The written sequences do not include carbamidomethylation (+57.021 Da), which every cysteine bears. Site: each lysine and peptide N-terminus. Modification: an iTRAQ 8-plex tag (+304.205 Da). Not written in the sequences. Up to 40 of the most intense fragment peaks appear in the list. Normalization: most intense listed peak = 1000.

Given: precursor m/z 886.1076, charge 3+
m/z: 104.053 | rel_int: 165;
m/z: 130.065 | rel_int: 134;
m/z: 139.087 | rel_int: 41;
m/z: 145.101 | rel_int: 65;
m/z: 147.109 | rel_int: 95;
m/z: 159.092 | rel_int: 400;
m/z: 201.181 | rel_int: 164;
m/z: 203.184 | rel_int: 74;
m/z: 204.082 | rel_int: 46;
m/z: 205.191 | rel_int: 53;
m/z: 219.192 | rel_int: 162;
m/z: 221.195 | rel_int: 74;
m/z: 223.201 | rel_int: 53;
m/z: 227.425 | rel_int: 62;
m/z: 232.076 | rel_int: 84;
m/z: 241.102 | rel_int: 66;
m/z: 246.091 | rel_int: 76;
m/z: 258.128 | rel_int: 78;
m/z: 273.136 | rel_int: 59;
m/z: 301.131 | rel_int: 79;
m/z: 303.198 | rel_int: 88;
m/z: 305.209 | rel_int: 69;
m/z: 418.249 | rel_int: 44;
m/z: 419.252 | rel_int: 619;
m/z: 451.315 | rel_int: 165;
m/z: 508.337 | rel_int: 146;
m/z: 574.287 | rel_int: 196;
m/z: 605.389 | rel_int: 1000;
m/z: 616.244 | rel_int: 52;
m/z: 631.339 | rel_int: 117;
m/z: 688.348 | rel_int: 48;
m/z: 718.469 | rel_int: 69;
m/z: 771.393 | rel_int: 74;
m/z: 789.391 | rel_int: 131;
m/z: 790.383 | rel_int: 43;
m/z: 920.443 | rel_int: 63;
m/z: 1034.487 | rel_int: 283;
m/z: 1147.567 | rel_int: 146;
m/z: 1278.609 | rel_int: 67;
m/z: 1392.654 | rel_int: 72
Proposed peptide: NPDGTMNLMNWECAIPGK (confidence 99%)
Chemical formula: C100[13C]14H182N30[15N]2O34S3
Monoisotopic mass: 2655.3069 Da
Precursor mass error: -2.2 ppm
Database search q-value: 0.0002
Neutral mass: 2655.301 Da
Residues whose order the peaks leave open: P2-D3, W11-A14
Ions assigned: 451.32 y1 | 508.34 y2 | 605.39 y3 | 303.20 y3++ | 718.47 y4 | 419.25 b1 | 631.34 b3 | 688.35 b4 | 789.39 b5 | 920.44 b6 | 1034.49 b7 | 1147.57 b8 | 1278.61 b9 | 1392.65 b10 | 771.39 b5-H2O | 246.09 MN internal | 104.05 immonium M | 159.09 immonium W | 305.21 whole tag

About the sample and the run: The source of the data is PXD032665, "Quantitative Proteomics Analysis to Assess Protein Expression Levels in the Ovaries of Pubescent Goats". organism=Capra hircus. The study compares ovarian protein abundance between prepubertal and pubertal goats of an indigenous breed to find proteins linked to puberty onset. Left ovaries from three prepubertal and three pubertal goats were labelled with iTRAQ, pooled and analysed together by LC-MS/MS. Recorded for this sample: strain: Anhui white goat; material: ovary; itraq mix: prepubertal and pubertal ovaries. Protein cleavage by trypsin. Instrument: Q Exactive HF.